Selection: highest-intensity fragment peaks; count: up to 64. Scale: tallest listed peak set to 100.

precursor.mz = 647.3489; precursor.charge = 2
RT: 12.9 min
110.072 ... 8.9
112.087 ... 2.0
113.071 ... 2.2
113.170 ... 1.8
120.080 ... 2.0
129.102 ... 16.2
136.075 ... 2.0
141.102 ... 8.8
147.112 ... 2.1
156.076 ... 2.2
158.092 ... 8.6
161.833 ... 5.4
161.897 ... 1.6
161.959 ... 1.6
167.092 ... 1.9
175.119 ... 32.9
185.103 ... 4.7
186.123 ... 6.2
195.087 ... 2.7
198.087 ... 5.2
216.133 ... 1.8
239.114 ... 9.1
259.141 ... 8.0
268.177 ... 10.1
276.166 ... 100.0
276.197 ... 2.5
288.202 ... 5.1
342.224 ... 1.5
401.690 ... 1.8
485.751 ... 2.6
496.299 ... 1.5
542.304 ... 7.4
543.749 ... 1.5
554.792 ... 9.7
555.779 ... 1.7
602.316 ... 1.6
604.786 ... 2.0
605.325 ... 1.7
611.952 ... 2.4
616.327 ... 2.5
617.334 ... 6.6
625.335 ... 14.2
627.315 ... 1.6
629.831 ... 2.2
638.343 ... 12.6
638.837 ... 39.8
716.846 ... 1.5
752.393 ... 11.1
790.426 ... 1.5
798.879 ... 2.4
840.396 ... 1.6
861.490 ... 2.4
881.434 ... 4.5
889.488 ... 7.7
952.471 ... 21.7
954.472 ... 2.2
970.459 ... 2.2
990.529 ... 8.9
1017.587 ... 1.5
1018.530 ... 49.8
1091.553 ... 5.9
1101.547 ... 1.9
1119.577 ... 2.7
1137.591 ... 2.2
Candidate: [Carbamidomethyl]-KRAEFTVETR - tentative; K[Carbamidomethyl]RAEFTVETR - doubtful
These differ only in where the modification sits.
From protein: Filamin-A (FLNA, P21333)
Identified fragments, assuming the first: imm R-17 at 112.087 | imm F at 120.080 | y1-17 at 158.092 | y1 at 175.119 | b1 at 186.123 | y2-17 at 259.141 | y2 at 276.166 | b2 at 342.224 | b4 at 542.304 | y9^2+ at 554.792 | y5 at 605.325 | parent-18^2+ at 638.343 | parent-17^2+ at 638.837 | y6 at 752.393 | b6 at 790.426 | a7 at 861.490 | y7 at 881.434 | b7 at 889.488 | y8 at 952.471 | a8 at 990.529 | b8 at 1018.530 | y9-17 at 1091.553 | b9 at 1119.577

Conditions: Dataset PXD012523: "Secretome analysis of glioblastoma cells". Origin (species): Homo sapiens. The study asks which proteins glioblastoma cells secrete under hypoxia in a PERK-dependent way. Conditioned serum-free media from LN308 cells were collected after 72 h under hypoxia or normoxia, with or without the PERK inhibitor GSK2606414, and analysed by label-free shotgun proteomics. Experimental condition: strain: LN308 glioblastoma cell line; material: conditioned medium (secretome); medium: serum-free DMEM; extract: ethanol-precipitated proteins, tryptic digest. For digestion, trypsin was used. The instrument was Q Exactive, and the fragmentation method was HCD.